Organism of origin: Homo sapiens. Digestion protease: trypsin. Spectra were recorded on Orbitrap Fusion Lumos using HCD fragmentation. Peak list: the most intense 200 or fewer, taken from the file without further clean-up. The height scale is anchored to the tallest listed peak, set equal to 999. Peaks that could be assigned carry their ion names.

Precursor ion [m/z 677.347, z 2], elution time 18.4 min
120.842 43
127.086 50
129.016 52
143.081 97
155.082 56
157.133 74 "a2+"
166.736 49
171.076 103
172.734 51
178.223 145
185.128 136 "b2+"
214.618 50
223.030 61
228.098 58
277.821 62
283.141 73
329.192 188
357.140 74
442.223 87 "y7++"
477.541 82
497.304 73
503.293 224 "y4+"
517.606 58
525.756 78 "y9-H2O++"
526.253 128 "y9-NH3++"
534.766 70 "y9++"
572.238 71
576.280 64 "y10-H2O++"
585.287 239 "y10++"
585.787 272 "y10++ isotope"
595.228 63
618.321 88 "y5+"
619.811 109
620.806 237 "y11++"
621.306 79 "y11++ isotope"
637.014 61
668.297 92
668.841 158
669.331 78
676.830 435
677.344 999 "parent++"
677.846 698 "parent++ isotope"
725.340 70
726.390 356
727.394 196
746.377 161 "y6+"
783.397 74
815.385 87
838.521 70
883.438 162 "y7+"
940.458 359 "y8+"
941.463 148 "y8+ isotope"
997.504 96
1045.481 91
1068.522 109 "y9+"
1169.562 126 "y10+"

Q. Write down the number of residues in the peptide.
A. Length: 12 residues.

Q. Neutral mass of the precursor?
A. 1352.679 Da, calculated as (m/z − 1.00728) × 2.

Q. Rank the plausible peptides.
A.
  IATQGHQDQSIR (firm, 99%)

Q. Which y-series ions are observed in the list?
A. y4, y5, y6, y7, y8, y9, y10 and y11.

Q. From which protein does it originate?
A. ATP-dependent RNA helicase DDX19A (DDX19A, Q9NUU7), residues 247 to 258 (shared; other genes: 1).